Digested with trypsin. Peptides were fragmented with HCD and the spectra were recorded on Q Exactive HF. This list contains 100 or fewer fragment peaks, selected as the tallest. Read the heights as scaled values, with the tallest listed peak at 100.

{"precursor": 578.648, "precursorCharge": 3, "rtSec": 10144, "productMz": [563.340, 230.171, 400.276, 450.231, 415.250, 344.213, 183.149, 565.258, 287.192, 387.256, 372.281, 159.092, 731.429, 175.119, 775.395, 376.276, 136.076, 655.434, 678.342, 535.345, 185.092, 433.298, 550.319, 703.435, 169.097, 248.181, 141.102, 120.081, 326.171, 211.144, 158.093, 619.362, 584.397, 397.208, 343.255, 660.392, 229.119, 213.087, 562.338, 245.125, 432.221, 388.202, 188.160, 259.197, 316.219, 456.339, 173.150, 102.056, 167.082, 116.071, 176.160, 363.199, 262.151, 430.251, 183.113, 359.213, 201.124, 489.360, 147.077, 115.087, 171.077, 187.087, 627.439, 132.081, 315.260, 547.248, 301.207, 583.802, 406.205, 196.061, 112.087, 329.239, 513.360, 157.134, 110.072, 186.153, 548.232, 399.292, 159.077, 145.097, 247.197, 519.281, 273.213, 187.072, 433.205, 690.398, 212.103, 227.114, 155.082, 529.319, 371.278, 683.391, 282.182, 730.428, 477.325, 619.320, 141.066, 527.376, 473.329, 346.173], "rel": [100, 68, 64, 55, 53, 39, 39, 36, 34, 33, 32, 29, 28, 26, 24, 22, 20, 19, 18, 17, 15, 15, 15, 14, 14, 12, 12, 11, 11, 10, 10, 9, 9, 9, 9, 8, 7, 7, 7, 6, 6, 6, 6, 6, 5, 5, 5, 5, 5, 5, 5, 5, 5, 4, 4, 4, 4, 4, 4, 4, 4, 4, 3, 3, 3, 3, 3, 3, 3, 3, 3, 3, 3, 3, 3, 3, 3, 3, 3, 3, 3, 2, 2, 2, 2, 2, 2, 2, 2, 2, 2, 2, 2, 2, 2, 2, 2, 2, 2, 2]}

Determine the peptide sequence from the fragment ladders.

In neutral form, the 3+ precursor at m/z 578.648 has a mass of 1732.922 Da.

y fragments, read from the C-terminus, starting with one water and one proton (19.018):
y1 175.119: +156.101 = R
y2 262.151: +87.032 = S
y3 363.199: +101.048 = T
y4 450.231: +87.032 = S
y5 565.258: +115.027 = D
y6 678.342: +113.084 = L/I
y7 775.395: +97.053 = P
The last y ion falls 958.53 short of MH+, which corresponds to a gap, not read here

Start at 1.007 (a proton) and follow the b series from the N-terminus:
b1 287.192: +286.185 = G with the terminal +229.16
b2 400.276: +113.084 = L/I
b3 563.340: +163.064 = Y
b4 660.392: +97.052 = P
b5 731.429: +71.037 = A

Joining the ladders at b 731.429 and y 775.395: 228.11 = tentatively D + L/I, or E + V, or M + P, order unknown

These steps get as far as [TMT6plex]-GLYPA(228.11 Da)PLDSTSR, leaving the gaps open. Leu and Ile weigh the same, so both are written L.

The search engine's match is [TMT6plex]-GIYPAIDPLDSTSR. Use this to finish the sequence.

228.11: ID, 228.111 by calculation
The whole peptide comes to 1732.920 Da, against 1732.922 measured.

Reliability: 99%
Fragment ions: 175.119 (y1) | 262.151 (y2) | 363.199 (y3) | 450.231 (y4) | 565.258 (y5) | 678.342 (y6) | 775.395 (y7) | 388.202 (y7²⁺) | 287.192 (b1) | 400.276 (b2) | 563.340 (b3) | 660.392 (b4) | 731.429 (b5) | 158.093 (y1-NH3) | 245.125 (y2-NH3) | 346.173 (y3-NH3) | 432.221 (y4-H2O) | 433.205 (y4-NH3) | 547.248 (y5-H2O) | 548.232 (y5-NH3) | 259.197 (a1) | 372.281 (a2) | 535.345 (a3) | 703.435 (a5) | 141.102 (int(PA-CO)) | 169.097 (int(PA)) | 183.149 (int(PL-CO)) | 185.092 (int(DP-CO)) | 201.124 (int(ID-CO)) | 211.144 (int(PL)) | 213.087 (int(DP)) | 229.119 (int(ID)) | 282.182 (int(PAI)) | 326.171 (int(IDP)) | 397.208 (int(PAID)) | 112.087 (imm(R-NH3)) | 136.076 (imm(Y)) | 230.171 (tag ion)